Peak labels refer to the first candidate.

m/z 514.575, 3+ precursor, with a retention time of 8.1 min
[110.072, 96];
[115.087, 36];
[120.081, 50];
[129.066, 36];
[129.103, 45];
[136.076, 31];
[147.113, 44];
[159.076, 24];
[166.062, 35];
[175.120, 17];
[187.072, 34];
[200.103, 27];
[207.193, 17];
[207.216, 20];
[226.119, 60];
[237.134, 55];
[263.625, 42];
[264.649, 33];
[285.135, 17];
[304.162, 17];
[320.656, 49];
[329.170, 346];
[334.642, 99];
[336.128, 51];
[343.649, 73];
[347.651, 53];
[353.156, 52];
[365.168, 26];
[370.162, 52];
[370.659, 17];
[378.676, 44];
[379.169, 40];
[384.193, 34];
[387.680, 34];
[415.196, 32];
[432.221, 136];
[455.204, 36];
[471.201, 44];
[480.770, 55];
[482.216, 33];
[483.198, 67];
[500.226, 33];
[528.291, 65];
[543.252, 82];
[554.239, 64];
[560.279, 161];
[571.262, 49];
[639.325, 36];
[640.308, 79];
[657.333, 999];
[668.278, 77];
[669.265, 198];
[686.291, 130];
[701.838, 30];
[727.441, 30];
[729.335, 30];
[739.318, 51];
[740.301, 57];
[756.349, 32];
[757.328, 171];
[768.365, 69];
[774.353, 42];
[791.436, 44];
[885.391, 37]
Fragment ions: 110.072 [immonium H], 120.081 [immonium F], 159.076 [internal AD-CO], 187.072 [internal AD], 200.103 [internal AQ], 226.119 [internal QP], 285.135 [internal HF], 304.162 [y(2)], 320.656 [y(5)-NH3++], 329.170 [y(5)++], 334.642 [b(6)-H2O++], 336.128 [b(3)-NH3], 343.649 [b(6)++], 353.156 [b(3)], 370.162 [b(7)-H2O++], 379.169 [b(7)++], 384.193 [y(6)-H2O++], 415.196 [y(3)-NH3], 432.221 [y(3)], 471.201 [internal HFAD], 482.216 [b(4)-H2O], 483.198 [b(4)-NH3], 500.226 [b(4)], 543.252 [y(4)-NH3], 554.239 [b(5)-NH3], 560.279 [y(4)], 571.262 [b(5)], 639.325 [y(5)-H2O], 640.308 [y(5)-NH3], 657.333 [y(5)], 668.278 [b(6)-H2O], 669.265 [b(6)-NH3], 686.291 [b(6)], 729.335 [a(7)], 739.318 [b(7)-H2O], 740.301 [b(7)-NH3], 757.328 [b(7)], 768.365 [y(6)-NH3], 885.391 [b(8)]
Leading candidate: QSHFADAQPQQRE (99%)
Modifications: none
Formula: C64H96N22O23
Share of listed intensity explained: 80%
Neutral mass: 1540.703 Da
Order not shown by the fragments: Q1-H3, R12-E13

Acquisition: Peptides were generated by digestion with trypsin. Note that the data were acquired on Q Exactive HF with HCD fragmentation.